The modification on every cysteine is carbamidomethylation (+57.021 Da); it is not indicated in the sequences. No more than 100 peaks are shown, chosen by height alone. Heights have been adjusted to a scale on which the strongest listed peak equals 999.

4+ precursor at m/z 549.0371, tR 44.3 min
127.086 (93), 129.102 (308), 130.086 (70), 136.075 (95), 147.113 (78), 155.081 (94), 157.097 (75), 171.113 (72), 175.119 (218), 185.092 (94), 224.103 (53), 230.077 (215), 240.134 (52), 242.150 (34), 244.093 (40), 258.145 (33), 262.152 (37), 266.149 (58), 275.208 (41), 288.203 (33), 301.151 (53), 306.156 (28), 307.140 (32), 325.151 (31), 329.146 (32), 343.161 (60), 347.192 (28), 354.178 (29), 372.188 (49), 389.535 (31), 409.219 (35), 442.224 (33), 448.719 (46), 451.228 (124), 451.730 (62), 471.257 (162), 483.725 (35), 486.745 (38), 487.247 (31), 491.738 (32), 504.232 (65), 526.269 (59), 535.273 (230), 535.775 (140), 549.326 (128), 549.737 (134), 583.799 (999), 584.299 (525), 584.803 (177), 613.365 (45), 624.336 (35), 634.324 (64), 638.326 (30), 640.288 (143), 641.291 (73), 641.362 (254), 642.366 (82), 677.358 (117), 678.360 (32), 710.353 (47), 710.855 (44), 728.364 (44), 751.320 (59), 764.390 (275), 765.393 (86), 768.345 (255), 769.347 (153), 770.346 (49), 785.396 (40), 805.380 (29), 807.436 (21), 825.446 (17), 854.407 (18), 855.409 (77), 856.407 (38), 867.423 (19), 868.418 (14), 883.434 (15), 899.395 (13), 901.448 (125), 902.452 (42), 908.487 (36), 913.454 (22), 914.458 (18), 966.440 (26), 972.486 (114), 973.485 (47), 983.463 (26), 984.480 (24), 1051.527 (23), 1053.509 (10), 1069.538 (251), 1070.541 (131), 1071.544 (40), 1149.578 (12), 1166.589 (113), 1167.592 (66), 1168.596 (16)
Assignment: KQDVLGPSTTPPAHSSSNTIR (confidence 0.99)
Modifications: none
Theoretical neutral mass: 2192.1186 Da
Explained intensity: 67%
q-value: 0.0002
Taxon: Homo sapiens
Measured neutral mass: 2192.119 Da
Stretches of unproven order: K1-D3, L5-G6, S16-T19
Peak labels:
127.086: int(GP-CO)
155.081: int(GP)
157.097: int(PS-CO)
171.113: int(LG)
175.119: y1
185.092: int(PS)
240.134: b2-NH3
244.093: int(QD)
266.149: int(PPA)
288.203: y2
301.151: y8^3
306.156: int(PAH)
343.161: int(QDV)
354.178: b3-H2O
372.188: b3
389.535: y11^3
442.224: y8-H2O^2
451.228: y8^2
451.730: y8^2 iso1
471.257: b4
486.745: y9^2
487.247: y9^2 iso1
526.269: y10-H2O^2
535.273: y10^2
535.775: y10^2 iso1
583.799: y11^2
584.299: y11^2 iso1
584.803: y11^2 iso2
613.365: a6
624.336: b6-NH3
634.324: y12^2
641.362: b6
642.366: b6 iso1
677.358: y6
678.360: y6 iso1
728.364: y14^2
764.390: y7
765.393: y7 iso1
807.436: b8-H2O
825.446: b8
883.434: y8-H2O
901.448: y8
902.452: y8 iso1
908.487: b9-H2O
972.486: y9
973.485: y9 iso1
1051.527: y10-H2O
1069.538: y10
1070.541: y10 iso1
1071.544: y10 iso2
1166.589: y11
1167.592: y11 iso1
1168.596: y11 iso2

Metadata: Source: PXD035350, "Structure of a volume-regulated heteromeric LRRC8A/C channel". The study's record names Homo sapiens and Mus musculus. Peptides were produced with trypsin as the protease. The instrument used was Orbitrap Exploris 480.